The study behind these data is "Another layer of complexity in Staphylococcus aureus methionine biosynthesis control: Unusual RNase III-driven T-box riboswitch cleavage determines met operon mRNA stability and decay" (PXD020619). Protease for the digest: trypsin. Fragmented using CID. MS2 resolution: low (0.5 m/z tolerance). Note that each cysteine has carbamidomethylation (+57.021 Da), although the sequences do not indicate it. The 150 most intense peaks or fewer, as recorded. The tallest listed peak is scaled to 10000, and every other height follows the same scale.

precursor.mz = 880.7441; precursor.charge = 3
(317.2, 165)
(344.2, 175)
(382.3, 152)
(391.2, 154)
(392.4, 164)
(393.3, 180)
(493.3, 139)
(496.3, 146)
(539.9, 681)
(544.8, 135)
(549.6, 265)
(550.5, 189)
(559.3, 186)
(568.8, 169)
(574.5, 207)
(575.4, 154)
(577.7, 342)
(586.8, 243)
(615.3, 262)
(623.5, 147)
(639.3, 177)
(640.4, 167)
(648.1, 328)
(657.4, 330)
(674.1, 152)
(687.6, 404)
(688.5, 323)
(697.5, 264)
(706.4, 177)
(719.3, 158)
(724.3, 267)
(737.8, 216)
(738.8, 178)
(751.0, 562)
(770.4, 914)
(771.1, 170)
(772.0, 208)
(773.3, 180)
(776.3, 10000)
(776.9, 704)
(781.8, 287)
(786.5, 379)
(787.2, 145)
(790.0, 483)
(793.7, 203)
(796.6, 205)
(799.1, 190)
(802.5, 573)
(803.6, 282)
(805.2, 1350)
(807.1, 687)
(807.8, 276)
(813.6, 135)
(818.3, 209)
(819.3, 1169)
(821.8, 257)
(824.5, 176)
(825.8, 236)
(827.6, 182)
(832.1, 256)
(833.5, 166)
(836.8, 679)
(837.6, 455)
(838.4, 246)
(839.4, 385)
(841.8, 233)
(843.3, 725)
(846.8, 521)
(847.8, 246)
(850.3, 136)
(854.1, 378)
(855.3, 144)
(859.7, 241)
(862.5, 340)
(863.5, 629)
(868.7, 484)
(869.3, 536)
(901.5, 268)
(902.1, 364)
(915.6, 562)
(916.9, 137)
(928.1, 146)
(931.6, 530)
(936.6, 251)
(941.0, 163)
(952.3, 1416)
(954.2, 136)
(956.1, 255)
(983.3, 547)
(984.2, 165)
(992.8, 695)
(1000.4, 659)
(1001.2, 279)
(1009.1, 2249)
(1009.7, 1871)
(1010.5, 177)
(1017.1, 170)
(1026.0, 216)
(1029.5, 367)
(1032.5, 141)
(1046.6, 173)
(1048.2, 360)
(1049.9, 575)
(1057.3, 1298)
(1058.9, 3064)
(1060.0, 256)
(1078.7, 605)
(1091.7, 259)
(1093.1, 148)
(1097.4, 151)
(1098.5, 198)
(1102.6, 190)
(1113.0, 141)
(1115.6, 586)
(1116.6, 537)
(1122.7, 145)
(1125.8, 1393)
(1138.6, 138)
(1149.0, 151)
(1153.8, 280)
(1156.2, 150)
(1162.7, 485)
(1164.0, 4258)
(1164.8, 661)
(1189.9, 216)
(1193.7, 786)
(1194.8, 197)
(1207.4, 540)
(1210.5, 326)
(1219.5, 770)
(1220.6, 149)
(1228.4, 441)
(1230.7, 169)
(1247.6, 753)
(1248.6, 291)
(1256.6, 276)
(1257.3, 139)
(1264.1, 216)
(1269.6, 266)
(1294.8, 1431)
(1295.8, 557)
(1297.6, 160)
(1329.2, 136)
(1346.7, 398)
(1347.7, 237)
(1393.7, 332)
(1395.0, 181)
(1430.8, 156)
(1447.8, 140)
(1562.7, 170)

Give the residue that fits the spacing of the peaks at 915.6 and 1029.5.
With a residue mass of 114.0, asparagine (N) matches the gap of 113.9.

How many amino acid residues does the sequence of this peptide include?
A total of 22 residues.

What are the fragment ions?
574.5 y5, 687.6 y6, 802.5 y7, 931.6 y8, 1078.7 y9, 1193.7 y10, 1294.8 y11, 648.1 y11^2, 1393.7 y12, 697.5 y12^2, 1057.3 y18^2, 1125.8 y19^2, 805.2 y20^3, 1264.1 y21^2, 657.4 b5, 786.5 b6, 915.6 b7, 1029.5 b8, 1247.6 b10, 1346.7 b11, 1162.7 b19^2, 803.6 y7 isotope, 1194.8 y10 isotope, 1248.6 b10 isotope, 1295.8 y11 isotope, 1347.7 b11 isotope

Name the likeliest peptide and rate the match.
LNYHEEENSMVTDFEDLKELGK
ID confidence: 0.99

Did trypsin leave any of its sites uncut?
The missed-cleavage count is 1, with no cut after K18.